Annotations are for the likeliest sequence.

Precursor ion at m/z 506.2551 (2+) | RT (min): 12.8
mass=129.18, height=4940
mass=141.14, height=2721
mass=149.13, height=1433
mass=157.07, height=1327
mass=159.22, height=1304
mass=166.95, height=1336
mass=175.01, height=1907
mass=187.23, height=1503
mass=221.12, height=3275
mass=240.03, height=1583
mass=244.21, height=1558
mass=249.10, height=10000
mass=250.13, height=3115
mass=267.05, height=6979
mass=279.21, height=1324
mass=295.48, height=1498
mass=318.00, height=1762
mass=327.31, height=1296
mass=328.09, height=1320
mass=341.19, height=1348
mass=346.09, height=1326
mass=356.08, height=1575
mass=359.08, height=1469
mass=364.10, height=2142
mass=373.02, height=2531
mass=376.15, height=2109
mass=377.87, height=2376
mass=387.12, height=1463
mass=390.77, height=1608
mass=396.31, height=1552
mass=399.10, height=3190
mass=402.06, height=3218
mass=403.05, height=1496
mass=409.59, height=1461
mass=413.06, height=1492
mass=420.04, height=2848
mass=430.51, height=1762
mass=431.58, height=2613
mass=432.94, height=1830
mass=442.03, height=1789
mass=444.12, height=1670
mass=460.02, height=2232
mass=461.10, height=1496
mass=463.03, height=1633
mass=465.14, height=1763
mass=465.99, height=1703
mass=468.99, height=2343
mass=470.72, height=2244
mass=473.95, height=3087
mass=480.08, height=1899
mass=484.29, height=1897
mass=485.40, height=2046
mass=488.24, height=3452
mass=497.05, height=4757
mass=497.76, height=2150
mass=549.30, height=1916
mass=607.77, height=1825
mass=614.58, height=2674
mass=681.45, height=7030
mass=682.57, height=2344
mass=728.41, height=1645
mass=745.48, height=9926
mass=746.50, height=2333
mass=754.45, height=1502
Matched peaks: 157.07 (y1-H2O+); 175.01 (y1+); 249.10 (b2-H2O+); 267.05 (b2+); 346.09 (b3-H2O+); 364.10 (b3+); 402.06 (y3+); 463.03 (b4+); 497.05 (parent-H2O++); 549.30 (y4+); 745.48 (y6+); 746.50 (y6+ isotope)
Sequence: EHPVM[+15.9949]LNR (0.98)
Molecular formula: C42H70N14O13S; Calculated monoisotopic mass: 1010.4967 Da; Bond coverage: 5 of 7; Protein's organism: Methylorubrum extorquens; Neutral mass: 1010.496 Da; Residues the ladder does not order: E1-H2, L6-N7

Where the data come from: Species: Methylorubrum extorquens PA1. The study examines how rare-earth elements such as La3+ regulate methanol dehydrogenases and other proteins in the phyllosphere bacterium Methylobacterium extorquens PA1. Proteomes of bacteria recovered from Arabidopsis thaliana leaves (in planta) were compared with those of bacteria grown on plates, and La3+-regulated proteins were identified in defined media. Conditions of this sample: strain: PA1; material: bacterial cells. Proteins were proteolysed with trypsin. For these measurements the instrument was Orbitrap Fusion and fragmentation was done by HCD. Fragment m/z values are accurate only to about 0.5.